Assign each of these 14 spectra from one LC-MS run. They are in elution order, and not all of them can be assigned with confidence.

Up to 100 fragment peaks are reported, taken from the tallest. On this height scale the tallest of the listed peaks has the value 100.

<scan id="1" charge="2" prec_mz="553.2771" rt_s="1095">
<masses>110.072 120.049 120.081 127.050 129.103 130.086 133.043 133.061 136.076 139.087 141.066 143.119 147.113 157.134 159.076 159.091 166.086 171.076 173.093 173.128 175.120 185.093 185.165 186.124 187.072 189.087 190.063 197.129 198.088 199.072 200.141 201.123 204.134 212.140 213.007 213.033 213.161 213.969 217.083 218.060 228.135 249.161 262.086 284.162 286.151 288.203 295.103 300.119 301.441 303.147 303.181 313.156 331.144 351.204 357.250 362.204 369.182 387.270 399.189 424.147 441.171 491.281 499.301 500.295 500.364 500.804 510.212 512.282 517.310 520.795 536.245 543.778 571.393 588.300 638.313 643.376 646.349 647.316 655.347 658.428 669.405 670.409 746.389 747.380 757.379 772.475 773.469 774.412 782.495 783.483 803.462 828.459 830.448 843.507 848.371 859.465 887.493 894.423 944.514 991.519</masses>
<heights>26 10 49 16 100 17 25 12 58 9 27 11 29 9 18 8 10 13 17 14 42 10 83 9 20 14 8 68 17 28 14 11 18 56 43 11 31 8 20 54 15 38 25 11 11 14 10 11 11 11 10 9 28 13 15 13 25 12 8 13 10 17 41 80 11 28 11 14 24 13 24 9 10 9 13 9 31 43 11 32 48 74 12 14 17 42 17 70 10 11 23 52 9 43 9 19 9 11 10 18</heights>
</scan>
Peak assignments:
m/z 133.043: a1
m/z 175.120: y1
m/z 190.063: a2
m/z 218.060: b2
m/z 286.151: y2-NH3
m/z 303.147: a3
m/z 303.181: y2
m/z 331.144: b3
m/z 499.301: y4-H2O
m/z 517.310: y4
m/z 543.778: precursor-H2O++
m/z 646.349: y5
m/z 757.379: y6-NH3
m/z 774.412: y6
m/z 887.493: y7
m/z 944.514: y8
Interpretation: C(+57.02)GIQETLQR via the M+1 peak
ID confidence: firm

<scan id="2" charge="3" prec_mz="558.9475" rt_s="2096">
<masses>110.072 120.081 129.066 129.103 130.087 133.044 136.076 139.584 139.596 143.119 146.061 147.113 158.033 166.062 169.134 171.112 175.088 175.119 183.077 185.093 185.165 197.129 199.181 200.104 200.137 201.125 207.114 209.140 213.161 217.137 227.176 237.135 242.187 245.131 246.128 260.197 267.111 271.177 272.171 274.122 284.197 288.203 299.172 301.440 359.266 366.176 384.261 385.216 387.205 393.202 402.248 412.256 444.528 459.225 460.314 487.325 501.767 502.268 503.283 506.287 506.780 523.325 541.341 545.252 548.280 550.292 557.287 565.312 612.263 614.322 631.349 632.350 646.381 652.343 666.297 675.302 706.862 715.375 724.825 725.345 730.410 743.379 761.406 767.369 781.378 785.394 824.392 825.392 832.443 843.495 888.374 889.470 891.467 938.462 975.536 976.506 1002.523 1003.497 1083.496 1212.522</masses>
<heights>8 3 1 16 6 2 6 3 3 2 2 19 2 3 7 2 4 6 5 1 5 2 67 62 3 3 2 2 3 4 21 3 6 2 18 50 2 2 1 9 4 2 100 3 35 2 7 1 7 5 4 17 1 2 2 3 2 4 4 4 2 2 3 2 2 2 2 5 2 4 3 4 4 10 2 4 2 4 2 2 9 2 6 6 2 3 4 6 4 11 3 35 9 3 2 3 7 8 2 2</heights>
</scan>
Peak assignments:
m/z 110.072: Imm-H
m/z 136.076: Imm-Y
m/z 175.119: y1
m/z 199.181: a2
m/z 227.176: b2
m/z 271.177: y2-NH3
m/z 288.203: y2
m/z 366.176: internal-VHE
m/z 385.216: y3-NH3
m/z 402.248: y3
m/z 548.280: y4-NH3
m/z 565.312: y4
m/z 652.343: y5
m/z 666.297: y10-H2O++
m/z 675.302: y10++
m/z 724.825: y11++
m/z 767.369: y6
m/z 781.378: y12++
m/z 1083.496: y8
m/z 1212.522: y9
Interpretation: IIVHENW(+15.99)DSYNIR
ID confidence: fair

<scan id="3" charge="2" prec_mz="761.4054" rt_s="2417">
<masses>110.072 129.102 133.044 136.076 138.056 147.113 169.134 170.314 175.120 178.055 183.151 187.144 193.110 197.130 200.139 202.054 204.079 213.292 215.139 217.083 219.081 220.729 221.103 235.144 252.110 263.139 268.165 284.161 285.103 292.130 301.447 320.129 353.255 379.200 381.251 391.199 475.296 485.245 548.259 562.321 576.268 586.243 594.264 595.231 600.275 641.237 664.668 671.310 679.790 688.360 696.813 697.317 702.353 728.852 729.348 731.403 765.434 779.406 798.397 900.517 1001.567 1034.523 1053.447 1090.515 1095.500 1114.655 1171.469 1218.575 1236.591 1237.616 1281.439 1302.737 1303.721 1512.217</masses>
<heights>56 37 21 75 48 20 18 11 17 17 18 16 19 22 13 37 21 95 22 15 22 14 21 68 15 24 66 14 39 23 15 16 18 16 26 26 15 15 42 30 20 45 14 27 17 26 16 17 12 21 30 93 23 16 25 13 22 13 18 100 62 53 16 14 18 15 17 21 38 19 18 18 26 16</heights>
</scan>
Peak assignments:
m/z 129.102: y1-H2O
m/z 147.113: y1
m/z 219.081: b2
m/z 292.130: a3
m/z 320.129: b3
m/z 475.296: y5
m/z 562.321: y6
m/z 900.517: y9
m/z 1001.567: y10
m/z 1114.655: y11
m/z 1302.737: y13
Interpretation: AM(+15.99)TSLTPQISAGLSK via the M+1 peak
ID confidence: firm

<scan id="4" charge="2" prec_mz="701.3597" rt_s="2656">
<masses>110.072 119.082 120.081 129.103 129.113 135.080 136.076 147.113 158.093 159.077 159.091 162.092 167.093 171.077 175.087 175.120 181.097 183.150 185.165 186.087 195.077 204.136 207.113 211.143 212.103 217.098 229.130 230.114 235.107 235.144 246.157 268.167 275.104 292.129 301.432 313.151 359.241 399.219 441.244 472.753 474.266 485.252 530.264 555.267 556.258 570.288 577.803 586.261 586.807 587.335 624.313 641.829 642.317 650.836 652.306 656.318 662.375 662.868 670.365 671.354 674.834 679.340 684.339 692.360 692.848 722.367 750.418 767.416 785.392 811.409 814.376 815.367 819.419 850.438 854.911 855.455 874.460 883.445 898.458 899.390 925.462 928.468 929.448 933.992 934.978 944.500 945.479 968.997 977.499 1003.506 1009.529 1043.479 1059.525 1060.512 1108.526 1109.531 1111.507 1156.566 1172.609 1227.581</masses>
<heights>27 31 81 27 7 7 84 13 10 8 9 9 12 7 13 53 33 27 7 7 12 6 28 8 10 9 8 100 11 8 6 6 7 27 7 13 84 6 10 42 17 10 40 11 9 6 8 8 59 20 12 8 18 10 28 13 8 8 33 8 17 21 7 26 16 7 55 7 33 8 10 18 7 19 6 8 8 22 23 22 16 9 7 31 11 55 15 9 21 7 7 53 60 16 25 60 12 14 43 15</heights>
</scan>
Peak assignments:
m/z 110.072: Imm-H
m/z 129.113: Imm-R
m/z 136.076: Imm-Y
m/z 158.093: y1-NH3
m/z 175.120: y1
m/z 212.103: b2-H2O
m/z 229.130: y2-NH3
m/z 230.114: b2
m/z 246.157: y2
m/z 359.241: y3
m/z 472.753: y7++
m/z 474.266: y4
m/z 530.264: y8++
m/z 577.803: y9-H2O++
m/z 586.261: internal-IDH(+57.02)Y
m/z 586.807: y9++
m/z 624.313: a5
m/z 641.829: y10-H2O++
m/z 642.317: y10-NH3++
m/z 650.836: y10++
m/z 652.306: b5
m/z 692.360: precursor-H2O++
m/z 692.848: precursor-NH3++
m/z 750.418: y6
m/z 815.367: b6
m/z 944.500: y7
m/z 1043.479: b8
m/z 1059.525: y8
m/z 1156.566: b9
m/z 1172.609: y9
Interpretation: TQIDH(+57.02)YIDIAR
ID confidence: fair

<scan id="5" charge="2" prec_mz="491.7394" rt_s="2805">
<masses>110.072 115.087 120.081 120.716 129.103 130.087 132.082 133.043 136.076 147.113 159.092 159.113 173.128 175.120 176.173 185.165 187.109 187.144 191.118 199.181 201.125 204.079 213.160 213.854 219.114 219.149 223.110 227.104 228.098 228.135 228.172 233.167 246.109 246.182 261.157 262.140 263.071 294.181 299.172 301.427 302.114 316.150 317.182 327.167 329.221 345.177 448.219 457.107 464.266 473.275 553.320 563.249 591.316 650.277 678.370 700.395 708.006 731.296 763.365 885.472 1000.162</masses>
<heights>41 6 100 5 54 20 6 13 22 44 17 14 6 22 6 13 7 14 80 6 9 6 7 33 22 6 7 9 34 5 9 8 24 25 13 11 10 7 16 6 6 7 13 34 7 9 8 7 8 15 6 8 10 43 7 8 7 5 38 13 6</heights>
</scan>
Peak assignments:
m/z 120.081: Imm-F
m/z 129.103: y1-H2O
m/z 130.087: y1-NH3
m/z 147.113: y1
m/z 159.092: Imm-W
m/z 191.118: a2
m/z 219.114: b2
m/z 262.140: y2
m/z 316.150: internal-ISD
m/z 448.219: y3
m/z 563.249: y4
m/z 650.277: y5
m/z 763.365: y6
Interpretation: AFISDWDK via the M+1 peak
ID confidence: firm

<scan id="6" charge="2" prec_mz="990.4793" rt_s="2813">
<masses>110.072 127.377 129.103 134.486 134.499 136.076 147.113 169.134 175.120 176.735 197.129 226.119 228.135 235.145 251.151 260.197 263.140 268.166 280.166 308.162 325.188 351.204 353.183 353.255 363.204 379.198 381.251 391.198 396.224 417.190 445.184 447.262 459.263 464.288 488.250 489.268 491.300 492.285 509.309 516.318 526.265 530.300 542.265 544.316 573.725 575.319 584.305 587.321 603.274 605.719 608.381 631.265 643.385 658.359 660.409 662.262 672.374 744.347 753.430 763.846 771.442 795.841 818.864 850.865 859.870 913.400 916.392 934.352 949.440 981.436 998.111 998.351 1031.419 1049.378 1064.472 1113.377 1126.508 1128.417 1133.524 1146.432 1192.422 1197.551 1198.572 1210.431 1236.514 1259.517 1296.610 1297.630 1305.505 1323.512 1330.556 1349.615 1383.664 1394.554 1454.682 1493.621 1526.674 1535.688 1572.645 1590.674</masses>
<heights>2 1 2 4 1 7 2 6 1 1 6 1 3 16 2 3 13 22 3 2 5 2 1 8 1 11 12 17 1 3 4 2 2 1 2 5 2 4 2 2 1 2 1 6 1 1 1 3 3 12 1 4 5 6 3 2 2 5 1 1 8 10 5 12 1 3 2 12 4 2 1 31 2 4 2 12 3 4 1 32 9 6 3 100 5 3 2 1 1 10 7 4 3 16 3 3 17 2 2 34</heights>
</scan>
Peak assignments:
m/z 136.076: Imm-Y
m/z 175.120: y1
m/z 363.204: y3
m/z 526.265: y4
m/z 913.400: y8
m/z 1126.508: y10
m/z 1197.551: y11
m/z 1296.610: y12
m/z 1383.664: y13
m/z 1454.682: y14
Interpretation: VNDPVASVANVSNADYSTR via the M+1 peak
ID confidence: good

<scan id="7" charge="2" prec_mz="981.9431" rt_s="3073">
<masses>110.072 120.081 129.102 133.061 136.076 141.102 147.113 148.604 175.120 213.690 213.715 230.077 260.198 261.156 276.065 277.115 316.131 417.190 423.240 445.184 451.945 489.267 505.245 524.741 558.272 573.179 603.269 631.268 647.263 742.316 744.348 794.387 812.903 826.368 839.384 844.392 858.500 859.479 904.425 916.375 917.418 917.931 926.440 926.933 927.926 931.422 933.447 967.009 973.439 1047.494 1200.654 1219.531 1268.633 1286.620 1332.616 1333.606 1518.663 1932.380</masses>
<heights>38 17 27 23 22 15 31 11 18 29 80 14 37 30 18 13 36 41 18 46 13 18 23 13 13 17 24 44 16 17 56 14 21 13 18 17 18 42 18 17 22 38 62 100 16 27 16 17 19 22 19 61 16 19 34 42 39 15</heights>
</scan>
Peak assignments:
m/z 110.072: Imm-H
m/z 129.102: y1-H2O
m/z 136.076: Imm-Y
m/z 147.113: y1
m/z 260.198: y2
m/z 417.190: a4
m/z 445.184: b4
m/z 489.267: y4
m/z 603.269: a5
m/z 631.268: b5
m/z 744.348: b6
m/z 933.447: y8
m/z 973.439: precursor-NH3++
m/z 1047.494: y9
m/z 1219.531: y11
m/z 1332.616: y12
Interpretation: YSGHWLGDNGANW(+15.99)NDIK
ID confidence: fair

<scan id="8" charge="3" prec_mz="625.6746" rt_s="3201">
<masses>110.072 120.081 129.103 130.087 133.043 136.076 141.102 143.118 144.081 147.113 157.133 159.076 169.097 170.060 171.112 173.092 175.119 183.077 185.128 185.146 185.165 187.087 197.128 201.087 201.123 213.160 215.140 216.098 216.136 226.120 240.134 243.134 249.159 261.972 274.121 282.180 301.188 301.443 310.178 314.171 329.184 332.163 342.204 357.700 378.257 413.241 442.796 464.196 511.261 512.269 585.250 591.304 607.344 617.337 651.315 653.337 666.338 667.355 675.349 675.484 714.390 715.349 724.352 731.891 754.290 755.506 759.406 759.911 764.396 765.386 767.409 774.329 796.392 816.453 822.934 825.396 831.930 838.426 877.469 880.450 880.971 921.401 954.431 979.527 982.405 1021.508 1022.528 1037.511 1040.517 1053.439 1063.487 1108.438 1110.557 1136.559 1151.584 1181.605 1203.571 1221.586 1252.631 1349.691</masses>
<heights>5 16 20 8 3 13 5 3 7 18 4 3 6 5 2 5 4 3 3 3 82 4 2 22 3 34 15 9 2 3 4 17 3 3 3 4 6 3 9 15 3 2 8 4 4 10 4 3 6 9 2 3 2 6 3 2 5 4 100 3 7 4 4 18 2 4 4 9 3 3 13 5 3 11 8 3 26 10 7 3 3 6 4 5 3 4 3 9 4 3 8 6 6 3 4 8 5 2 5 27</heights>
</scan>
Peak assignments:
m/z 129.103: y1-H2O
m/z 130.087: y1-NH3
m/z 136.076: Imm-Y
m/z 141.102: internal-PA-CO
m/z 147.113: y1
m/z 157.133: internal-AL-CO
m/z 169.097: internal-PA
m/z 173.092: internal-EA-CO
m/z 183.077: internal-EA-H2O
m/z 185.128: internal-AL
m/z 185.165: a2
m/z 201.087: internal-EA
m/z 213.160: b2
m/z 215.140: internal-IE-CO
m/z 240.134: internal-PAA
m/z 243.134: internal-IE
m/z 274.121: internal-AAM
m/z 282.180: internal-ALP
m/z 310.178: y2
m/z 314.171: internal-IEA
m/z 342.204: b3
m/z 413.241: b4
m/z 512.269: y4
m/z 591.304: y10++
m/z 666.338: y12-H2O++
m/z 675.349: y12++
m/z 724.352: y6
m/z 731.891: y13++
m/z 767.409: y14++
m/z 822.934: y15-H2O++
m/z 831.930: y15++
m/z 880.450: y7
m/z 979.527: y8
m/z 1110.557: y9
m/z 1181.605: y10
m/z 1252.631: y11
m/z 1349.691: y12
Interpretation: VIEALPAAMVRPDTTYK
ID confidence: fair

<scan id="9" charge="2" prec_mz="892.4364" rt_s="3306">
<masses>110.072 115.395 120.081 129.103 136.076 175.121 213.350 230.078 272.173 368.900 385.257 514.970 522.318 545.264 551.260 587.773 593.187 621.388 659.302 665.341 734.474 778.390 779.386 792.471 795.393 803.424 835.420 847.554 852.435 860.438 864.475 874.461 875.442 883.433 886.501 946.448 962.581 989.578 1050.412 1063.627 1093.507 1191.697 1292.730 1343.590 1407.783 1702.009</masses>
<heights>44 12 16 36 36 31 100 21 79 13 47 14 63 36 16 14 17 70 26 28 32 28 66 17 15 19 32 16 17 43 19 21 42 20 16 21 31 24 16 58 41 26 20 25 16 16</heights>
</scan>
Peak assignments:
m/z 110.072: Imm-H
m/z 175.121: y1
m/z 230.078: b2
m/z 272.173: y2
m/z 385.257: y3
m/z 522.318: y4
m/z 593.187: b5
m/z 621.388: y5
m/z 734.474: y6
m/z 803.424: y14-CH4SO++
m/z 835.420: y14++
m/z 847.554: y7
m/z 860.438: precursor-CH4SO++
m/z 883.433: precursor-H2O++
m/z 962.581: y8
m/z 1050.412: b9
m/z 1063.627: y9
m/z 1191.697: y10
m/z 1292.730: y11
m/z 1407.783: y12
Interpretation: NN(+0.98)M(+15.99)DTQTDIIVHLPR
ID confidence: fair
Not ruled out: N(+0.98)NM(+15.99)DTQTDIIVHLPR [speculative]

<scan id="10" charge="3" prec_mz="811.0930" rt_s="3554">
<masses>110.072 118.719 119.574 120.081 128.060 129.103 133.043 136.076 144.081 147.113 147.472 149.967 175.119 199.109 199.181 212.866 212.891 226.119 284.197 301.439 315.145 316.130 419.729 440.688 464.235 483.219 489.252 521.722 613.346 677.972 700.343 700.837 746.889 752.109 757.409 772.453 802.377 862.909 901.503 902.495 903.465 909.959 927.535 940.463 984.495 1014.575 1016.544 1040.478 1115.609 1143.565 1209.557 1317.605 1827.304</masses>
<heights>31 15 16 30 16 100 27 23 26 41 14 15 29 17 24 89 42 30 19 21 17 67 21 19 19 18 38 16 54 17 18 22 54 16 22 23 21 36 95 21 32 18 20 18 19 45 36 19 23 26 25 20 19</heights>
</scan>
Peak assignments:
m/z 110.072: Imm-H
m/z 120.081: Imm-F
m/z 129.103: y1-H2O
m/z 136.076: Imm-Y
m/z 147.113: y1
m/z 284.197: internal-ALV
m/z 419.729: b7++
m/z 613.346: b5
m/z 700.343: b12-H2O++
m/z 700.837: b12-NH3++
m/z 772.453: y7
m/z 901.503: y8
m/z 909.959: y16++
m/z 984.495: b8-NH3
m/z 1014.575: y9
m/z 1115.609: y10
m/z 1143.565: y20-NH3++
Interpretation: KVFTHPQYNSNTIENDIALVK
ID confidence: good

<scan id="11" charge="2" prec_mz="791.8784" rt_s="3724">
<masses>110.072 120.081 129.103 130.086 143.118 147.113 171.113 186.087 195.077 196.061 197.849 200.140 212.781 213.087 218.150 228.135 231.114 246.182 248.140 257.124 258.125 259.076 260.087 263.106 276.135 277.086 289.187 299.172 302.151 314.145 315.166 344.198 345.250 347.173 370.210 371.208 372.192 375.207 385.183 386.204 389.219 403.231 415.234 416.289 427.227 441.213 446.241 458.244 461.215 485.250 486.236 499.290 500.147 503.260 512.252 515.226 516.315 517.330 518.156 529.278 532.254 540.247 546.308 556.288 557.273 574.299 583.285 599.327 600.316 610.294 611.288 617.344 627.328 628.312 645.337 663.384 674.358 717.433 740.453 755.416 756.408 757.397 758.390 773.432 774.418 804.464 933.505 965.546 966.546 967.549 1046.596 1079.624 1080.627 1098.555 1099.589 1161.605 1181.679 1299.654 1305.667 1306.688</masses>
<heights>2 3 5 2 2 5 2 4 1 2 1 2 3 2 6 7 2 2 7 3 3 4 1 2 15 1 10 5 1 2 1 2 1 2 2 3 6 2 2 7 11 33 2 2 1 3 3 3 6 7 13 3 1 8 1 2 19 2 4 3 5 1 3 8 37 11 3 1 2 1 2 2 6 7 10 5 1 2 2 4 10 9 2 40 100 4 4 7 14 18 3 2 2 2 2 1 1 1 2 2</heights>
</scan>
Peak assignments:
m/z 129.103: y1-H2O
m/z 130.086: y1-NH3
m/z 147.113: y1
m/z 213.087: b2-CH4SO
m/z 246.182: y2
m/z 259.076: b2-H2O
m/z 277.086: b2
m/z 345.250: y3
m/z 416.289: y4
m/z 518.156: b5-H2O
m/z 717.433: y7
m/z 804.464: y8
m/z 933.505: y9
m/z 1046.596: y10
m/z 1161.605: y11
m/z 1305.667: y13
Interpretation: EM(+15.99)SGDLESGMLAVVK via the M+1 peak
ID confidence: good

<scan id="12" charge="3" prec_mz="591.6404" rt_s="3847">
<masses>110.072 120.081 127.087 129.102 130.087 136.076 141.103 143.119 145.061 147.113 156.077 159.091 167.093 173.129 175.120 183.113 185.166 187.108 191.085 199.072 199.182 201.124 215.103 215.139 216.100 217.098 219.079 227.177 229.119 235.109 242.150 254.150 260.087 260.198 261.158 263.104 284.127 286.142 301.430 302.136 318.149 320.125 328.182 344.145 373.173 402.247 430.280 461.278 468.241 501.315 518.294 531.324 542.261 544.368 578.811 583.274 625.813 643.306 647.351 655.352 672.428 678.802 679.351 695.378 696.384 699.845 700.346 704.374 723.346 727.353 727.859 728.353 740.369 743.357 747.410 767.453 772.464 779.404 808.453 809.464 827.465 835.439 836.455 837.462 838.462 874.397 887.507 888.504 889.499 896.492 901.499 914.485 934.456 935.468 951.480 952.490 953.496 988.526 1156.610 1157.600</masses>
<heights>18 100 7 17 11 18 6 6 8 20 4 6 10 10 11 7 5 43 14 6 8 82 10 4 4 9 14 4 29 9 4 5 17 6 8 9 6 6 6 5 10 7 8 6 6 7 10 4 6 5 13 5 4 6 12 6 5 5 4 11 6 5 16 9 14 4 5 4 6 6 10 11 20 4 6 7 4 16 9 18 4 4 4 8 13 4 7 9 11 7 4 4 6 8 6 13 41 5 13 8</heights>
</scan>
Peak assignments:
m/z 110.072: Imm-H
m/z 175.120: y1
m/z 187.108: a2
m/z 215.103: b2
m/z 284.127: b3-H2O
m/z 302.136: b3
m/z 531.324: y5
m/z 578.811: y10++
m/z 647.351: y12-CH4SO++
m/z 679.351: y12++
m/z 747.410: y14-CH4SO++
m/z 767.453: y7
m/z 779.404: y14++
m/z 896.492: y8
m/z 1156.610: y10
Interpretation: DVSLSNM(+15.99)LEHVSLGVR via the M+1 peak
ID confidence: fair

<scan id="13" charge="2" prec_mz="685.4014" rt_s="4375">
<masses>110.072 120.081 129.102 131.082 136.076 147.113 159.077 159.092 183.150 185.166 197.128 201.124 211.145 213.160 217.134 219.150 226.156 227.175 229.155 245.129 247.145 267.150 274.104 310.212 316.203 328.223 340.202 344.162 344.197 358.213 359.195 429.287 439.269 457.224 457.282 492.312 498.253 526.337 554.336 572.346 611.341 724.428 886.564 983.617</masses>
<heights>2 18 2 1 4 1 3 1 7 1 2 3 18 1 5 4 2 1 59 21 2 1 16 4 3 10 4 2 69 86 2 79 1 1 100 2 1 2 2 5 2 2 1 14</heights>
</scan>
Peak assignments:
m/z 129.102: y1-H2O
m/z 131.082: a2
m/z 147.113: y1
m/z 159.077: b2
m/z 274.104: b3
m/z 492.312: y9++
m/z 886.564: y8
m/z 983.617: y9
Interpretation: SADIPTVAEILLK
ID confidence: tentative

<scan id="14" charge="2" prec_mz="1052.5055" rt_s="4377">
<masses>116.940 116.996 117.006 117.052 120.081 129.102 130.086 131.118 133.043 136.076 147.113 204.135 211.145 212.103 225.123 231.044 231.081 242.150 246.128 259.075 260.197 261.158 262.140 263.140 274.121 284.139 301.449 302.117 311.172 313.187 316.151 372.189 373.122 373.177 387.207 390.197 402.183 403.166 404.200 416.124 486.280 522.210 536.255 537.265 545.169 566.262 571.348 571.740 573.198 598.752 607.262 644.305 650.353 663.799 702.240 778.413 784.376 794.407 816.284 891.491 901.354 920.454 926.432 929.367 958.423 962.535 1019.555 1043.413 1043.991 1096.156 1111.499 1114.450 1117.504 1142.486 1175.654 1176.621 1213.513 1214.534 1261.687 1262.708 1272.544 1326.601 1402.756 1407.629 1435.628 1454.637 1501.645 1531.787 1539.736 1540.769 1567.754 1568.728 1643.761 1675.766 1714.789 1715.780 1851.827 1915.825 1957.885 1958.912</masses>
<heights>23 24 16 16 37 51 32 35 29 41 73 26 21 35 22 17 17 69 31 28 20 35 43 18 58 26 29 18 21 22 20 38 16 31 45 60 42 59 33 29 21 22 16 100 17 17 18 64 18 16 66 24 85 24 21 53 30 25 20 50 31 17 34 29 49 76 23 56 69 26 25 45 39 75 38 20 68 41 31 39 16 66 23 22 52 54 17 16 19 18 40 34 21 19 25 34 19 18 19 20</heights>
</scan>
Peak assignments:
m/z 120.081: Imm-F
m/z 129.102: y1-H2O
m/z 130.086: y1-NH3
m/z 147.113: y1
m/z 231.081: a2
m/z 242.150: internal-LQ
m/z 259.075: b2
m/z 261.158: internal-LF
m/z 262.140: y2
m/z 313.187: internal-ALQ
m/z 372.189: y3-H2O
m/z 373.122: b3
m/z 373.177: y3-NH3
m/z 390.197: y3
m/z 537.265: y4
m/z 573.198: b5
m/z 650.353: y5
m/z 702.240: b6
m/z 778.413: y6
m/z 816.284: b7
m/z 891.491: y7
m/z 929.367: b8
m/z 962.535: y8
m/z 1043.413: b9
m/z 1043.991: precursor-NH3++
m/z 1142.486: b10
m/z 1175.654: y10
m/z 1213.513: b11
m/z 1326.601: b12
m/z 1402.756: y12
m/z 1454.637: b13
m/z 1531.787: y13
m/z 1567.754: b14
m/z 1714.789: b15
m/z 1715.780: b15 M+1
m/z 1957.885: b17
Interpretation: M(+15.99)E(-18.01)NAEENLNVALQLFQDK
ID confidence: good

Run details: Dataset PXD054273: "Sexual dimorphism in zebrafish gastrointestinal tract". The material is from Danio rerio. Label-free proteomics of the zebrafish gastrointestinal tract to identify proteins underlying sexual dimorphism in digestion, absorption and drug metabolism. Sample conditions: material: gastrointestinal tract. The protein sample was treated with trypsin for digestion. MS instrument: Q Exactive HF | fragmentation: HCD.